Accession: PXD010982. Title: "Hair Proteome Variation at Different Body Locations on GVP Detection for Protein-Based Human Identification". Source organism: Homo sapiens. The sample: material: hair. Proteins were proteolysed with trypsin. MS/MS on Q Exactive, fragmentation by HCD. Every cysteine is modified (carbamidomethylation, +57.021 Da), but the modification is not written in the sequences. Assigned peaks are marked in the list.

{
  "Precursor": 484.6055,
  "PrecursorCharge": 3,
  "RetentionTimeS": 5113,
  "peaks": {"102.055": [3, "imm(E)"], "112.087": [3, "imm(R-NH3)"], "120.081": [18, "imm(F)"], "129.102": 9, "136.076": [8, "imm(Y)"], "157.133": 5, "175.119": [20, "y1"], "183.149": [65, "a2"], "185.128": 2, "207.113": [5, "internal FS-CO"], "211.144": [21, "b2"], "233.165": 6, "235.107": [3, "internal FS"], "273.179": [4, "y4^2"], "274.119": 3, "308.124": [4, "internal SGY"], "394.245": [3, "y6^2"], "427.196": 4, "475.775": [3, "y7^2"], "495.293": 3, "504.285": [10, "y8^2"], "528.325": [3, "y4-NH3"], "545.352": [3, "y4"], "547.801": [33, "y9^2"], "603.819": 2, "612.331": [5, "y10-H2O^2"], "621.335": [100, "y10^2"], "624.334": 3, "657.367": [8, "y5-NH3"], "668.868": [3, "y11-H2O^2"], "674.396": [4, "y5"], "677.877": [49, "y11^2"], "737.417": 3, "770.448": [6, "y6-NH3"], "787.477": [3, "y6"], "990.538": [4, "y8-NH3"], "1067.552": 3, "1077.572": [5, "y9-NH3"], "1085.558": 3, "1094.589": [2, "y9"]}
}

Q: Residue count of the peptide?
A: The peptide has 12 residues.

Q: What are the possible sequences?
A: PLFSGYIETLRR
Estimated confidence: 99%

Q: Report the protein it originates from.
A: Keratin, type II cuticular Hb5 (KRT85, P78386), residues 170 to 181.

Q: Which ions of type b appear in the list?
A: b2.

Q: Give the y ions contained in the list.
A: y1, y4, y5, y6, y7, y8, y9, y10 and y11.

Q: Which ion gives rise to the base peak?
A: At m/z 621.335: y10^2, corresponding to the last 10 residues (FSGYIETLRR), charge 2+.